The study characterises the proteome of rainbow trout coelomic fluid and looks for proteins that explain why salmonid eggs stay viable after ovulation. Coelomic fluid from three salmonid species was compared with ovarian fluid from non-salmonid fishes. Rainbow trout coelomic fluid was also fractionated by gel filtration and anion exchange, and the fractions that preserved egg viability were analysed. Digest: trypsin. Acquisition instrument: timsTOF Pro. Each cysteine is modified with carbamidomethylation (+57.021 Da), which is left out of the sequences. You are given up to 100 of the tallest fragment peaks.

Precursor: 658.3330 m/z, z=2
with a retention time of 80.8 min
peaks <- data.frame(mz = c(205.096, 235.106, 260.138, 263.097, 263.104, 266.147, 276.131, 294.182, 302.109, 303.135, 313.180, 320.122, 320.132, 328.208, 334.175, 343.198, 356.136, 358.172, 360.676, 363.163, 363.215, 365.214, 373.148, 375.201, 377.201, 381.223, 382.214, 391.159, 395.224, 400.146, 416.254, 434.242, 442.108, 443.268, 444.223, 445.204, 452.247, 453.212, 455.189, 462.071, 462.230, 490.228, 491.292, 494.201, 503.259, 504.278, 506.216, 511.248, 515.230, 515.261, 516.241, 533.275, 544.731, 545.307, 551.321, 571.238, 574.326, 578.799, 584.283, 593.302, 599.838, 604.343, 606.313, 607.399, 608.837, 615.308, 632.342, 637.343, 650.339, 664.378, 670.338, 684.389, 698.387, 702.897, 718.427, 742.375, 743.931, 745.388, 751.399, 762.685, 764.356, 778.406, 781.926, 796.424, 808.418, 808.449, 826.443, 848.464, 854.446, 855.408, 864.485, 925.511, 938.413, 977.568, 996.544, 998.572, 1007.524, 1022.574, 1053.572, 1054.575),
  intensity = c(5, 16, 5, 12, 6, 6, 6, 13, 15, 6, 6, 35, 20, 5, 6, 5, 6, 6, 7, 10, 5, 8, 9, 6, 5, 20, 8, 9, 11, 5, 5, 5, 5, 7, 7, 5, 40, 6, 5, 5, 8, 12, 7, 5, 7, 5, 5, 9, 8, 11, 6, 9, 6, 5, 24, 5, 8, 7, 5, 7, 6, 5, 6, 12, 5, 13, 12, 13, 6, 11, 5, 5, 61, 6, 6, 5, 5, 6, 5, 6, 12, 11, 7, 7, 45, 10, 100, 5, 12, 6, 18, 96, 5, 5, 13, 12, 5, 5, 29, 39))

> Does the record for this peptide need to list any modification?
Negative.

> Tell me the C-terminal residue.
It is lysine (K).

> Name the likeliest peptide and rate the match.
{"DFGAVQFVSAFK": "very strong"}

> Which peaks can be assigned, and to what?
205.096 is internal FG | 235.106 is a2+ | 263.104 is b2+ | 294.182 is y2+ | 302.109 is b3-H2O+ | 320.122 is b3+ | 334.175 is internal FVS | 363.163 is a4+ | 365.214 is y3+ | 373.148 is b4-H2O+ | 375.201 is internal VQF | 391.159 is b4+ | 434.242 is y4-H2O+ | 452.247 is y4+ | 462.230 is a5+ | 490.228 is b5+ | 551.321 is y5+ | 698.387 is y6+ | 826.443 is y7+ | 925.511 is y8+ | 996.544 is y9+ | 1053.572 is y10+